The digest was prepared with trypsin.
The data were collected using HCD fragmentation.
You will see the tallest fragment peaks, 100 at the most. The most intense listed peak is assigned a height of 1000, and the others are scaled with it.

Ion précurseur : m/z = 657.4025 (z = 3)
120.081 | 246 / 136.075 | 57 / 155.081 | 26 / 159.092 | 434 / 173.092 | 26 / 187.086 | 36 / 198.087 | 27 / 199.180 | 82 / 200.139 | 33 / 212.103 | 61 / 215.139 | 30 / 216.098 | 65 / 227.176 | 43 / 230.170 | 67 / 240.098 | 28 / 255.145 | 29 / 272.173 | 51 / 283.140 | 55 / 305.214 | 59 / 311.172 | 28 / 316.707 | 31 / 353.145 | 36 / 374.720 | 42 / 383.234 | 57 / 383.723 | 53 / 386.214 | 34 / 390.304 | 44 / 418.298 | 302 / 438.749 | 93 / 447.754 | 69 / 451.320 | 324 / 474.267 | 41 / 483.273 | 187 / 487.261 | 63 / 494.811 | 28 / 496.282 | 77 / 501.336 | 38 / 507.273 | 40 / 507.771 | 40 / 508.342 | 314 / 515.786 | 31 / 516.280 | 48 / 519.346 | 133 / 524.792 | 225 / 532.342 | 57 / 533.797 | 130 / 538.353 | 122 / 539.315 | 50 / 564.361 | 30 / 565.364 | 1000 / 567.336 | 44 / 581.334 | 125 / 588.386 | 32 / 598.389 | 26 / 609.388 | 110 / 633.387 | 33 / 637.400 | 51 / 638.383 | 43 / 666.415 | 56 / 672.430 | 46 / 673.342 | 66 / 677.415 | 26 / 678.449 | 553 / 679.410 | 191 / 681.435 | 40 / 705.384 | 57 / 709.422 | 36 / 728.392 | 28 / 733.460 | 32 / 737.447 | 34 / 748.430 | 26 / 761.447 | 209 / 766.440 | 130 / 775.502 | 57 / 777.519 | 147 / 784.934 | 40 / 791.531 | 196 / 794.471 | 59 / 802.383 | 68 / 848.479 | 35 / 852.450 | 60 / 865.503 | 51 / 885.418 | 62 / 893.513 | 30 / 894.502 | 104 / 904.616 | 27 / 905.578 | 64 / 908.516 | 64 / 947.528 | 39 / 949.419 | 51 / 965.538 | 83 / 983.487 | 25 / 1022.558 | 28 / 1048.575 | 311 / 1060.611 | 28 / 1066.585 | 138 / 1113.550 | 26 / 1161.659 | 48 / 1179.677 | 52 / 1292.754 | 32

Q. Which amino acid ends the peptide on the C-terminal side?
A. Lysine, symbol K.

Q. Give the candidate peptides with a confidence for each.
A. [TMTpro]-IFNSQATIIIGGK[TMTpro] - very high

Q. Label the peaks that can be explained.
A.
| m/z | ion |
|---|---|
| 120.081 | imm(F) |
| 155.081 | AT-H2O internal |
| 173.092 | AT internal |
| 198.087 | SQ-H2O internal |
| 199.180 | II-CO internal |
| 215.139 | TI internal |
| 216.098 | SQ internal |
| 227.176 | II internal |
| 305.214 | tag ion |
| 390.304 | a1 |
| 418.298 | b1 |
| 451.320 | y1 |
| 508.342 | y2 |
| 565.364 | b2 |
| 637.400 | y10-H2O^2+ |
| 678.449 | y4 |
| 679.410 | b3 |
| 748.430 | b4-H2O |
| 766.440 | b4 |
| 791.531 | y5 |
| 894.502 | b5 |
| 904.616 | y6 |
| 947.528 | b6-H2O |
| 965.538 | b6 |
| 1048.575 | b7-H2O |
| 1066.585 | b7 |
| 1161.659 | b8-H2O |
| 1179.677 | b8 |
| 1292.754 | b9 |

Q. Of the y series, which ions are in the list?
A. y1, y2, y4, y5 and y6.

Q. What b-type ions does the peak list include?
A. b1, b2, b3, b4, b5, b6, b7, b8 and b9.

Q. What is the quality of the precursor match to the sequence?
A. The deviation from the calculated m/z of 657.4025 is 0.0 ppm.